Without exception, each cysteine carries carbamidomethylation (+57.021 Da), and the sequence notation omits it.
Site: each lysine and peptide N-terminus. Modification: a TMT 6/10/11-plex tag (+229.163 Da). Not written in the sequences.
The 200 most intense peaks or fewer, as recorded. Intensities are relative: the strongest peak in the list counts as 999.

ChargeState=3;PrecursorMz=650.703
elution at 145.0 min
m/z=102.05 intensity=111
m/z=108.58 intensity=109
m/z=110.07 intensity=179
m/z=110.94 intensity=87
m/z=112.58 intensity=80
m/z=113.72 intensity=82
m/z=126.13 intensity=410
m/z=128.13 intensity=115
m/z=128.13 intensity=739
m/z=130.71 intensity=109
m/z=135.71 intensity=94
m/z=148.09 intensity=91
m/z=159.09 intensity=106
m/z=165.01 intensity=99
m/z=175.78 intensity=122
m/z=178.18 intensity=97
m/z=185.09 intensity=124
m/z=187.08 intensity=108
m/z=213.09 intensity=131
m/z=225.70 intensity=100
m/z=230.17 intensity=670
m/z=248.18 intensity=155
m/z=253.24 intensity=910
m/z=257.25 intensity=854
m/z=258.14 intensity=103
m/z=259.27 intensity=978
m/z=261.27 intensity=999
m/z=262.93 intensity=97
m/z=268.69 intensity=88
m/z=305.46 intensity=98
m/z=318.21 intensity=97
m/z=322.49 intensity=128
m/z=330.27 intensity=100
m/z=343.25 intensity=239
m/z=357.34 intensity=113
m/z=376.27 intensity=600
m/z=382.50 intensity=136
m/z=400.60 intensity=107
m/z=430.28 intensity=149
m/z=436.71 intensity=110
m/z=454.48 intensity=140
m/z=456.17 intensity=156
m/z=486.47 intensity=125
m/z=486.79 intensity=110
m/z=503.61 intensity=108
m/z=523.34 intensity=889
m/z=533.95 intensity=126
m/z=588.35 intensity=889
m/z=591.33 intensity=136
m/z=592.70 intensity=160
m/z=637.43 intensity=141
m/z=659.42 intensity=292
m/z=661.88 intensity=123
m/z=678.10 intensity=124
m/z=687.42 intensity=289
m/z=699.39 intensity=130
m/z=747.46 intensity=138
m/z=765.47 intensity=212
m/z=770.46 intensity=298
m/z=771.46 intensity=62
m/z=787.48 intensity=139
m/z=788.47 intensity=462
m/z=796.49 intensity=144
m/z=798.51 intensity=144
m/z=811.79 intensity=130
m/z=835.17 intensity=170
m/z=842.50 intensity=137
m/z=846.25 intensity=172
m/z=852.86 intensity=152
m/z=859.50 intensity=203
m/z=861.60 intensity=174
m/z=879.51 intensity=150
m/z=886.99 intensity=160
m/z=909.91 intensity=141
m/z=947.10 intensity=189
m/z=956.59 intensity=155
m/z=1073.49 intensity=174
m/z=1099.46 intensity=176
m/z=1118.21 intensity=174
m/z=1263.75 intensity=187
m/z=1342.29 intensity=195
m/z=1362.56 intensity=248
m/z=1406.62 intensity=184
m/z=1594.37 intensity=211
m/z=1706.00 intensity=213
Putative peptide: ISTGVTAPDNELFK
How sure: very high
Calculated monoisotopic mass: 1949.0875 Da | Bonds covered: 10 of 13 | Protein match: Uncharacterized protein (MGAL_10B032120, A0A8B6CYA5) | Residues: 462-475 | Organism: Mytilus galloprovincialis
Peak assignments:
- imm E, 102.05
- tag reporter, 126.13
- tag reporter, 128.13
- tag reporter, 128.13
- cleaved tag, 230.17
- internal-TGV, 258.14
- b1, 343.25
- y1, 376.27
- b2, 430.28
- internal-PDNE, 456.17
- y2, 523.34
- b4, 588.35
- a5, 659.42
- b5, 687.42
- y4-H2O, 747.46
- y4, 765.47
- b6-H2O, 770.46
- b6-H2O 13C, 771.46
- b6, 788.47
- b7, 859.50
- y5, 879.51

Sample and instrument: The sample is from Mytilus galloprovincialis. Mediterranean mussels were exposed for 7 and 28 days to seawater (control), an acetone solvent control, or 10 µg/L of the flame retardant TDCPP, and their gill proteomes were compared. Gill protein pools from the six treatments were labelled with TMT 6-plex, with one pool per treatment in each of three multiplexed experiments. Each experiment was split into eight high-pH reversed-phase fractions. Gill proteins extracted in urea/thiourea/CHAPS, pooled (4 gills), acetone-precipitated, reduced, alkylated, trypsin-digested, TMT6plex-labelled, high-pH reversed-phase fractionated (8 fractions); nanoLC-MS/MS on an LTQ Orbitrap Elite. The sample: run type: fraction series; material: gills; mixed conditions: control, solvent control (acetone) and TDCPP 10 µg/L at 7 and 28 days; extract: high pH reversed-phase peptide fraction; fraction: fraction 5. Digest: trypsin. Source instrument: LTQ Orbitrap Elite.